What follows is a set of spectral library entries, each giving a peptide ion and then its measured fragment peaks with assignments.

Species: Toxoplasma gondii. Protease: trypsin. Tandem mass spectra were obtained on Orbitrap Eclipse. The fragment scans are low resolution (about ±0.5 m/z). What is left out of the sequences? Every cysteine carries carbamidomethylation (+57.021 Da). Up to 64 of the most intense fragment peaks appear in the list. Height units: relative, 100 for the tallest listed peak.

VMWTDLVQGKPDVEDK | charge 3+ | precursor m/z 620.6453
120.12 ... 27
129.02 ... 16
130.08 ... 23
136.03 ... 16
147.17 ... 18 (y1)
155.15 ... 59
159.06 ... 48 (immonium W)
203.11 ... 61 (a2)
204.18 ... 28
229.20 ... 14
231.05 ... 39 (b2)
249.16 ... 47
260.07 ... 15
262.23 ... 20 (y2)
288.25 ... 16
316.11 ... 25
317.02 ... 16
361.34 ... 14
373.18 ... 15 (y3-H2O)
399.18 ... 39
403.33 ... 14
417.32 ... 31 (b3)
477.46 ... 25
499.38 ... 15
530.43 ... 19
545.41 ... 14
557.84 ... 16 (y10++)
587.62 ... 20
592.33 ... 68
593.24 ... 21
603.23 ... 17
605.04 ... 14
611.47 ... 25
614.55 ... 19 (y11++)
615.50 ... 18
672.16 ... 37 (y12++)
691.45 ... 87
692.44 ... 30
693.52 ... 14
698.44 ... 14
702.46 ... 63 (y6)
703.33 ... 17 (y6 iso1)
716.18 ... 15
722.59 ... 58 (y13++)
730.19 ... 18
741.72 ... 16
795.57 ... 39
804.47 ... 27
815.66 ... 100 (y14++)
816.47 ... 28
830.43 ... 16 (y7)
861.51 ... 26
862.56 ... 35
863.72 ... 16
881.19 ... 21 (y15++)
887.60 ... 47 (y8)
888.56 ... 17 (y8 iso1)
962.64 ... 28
963.59 ... 40
964.49 ... 14
998.58 ... 32
999.52 ... 18
1015.72 ... 24 (y9)
1114.74 ... 23 (y10)
P(correct): 99%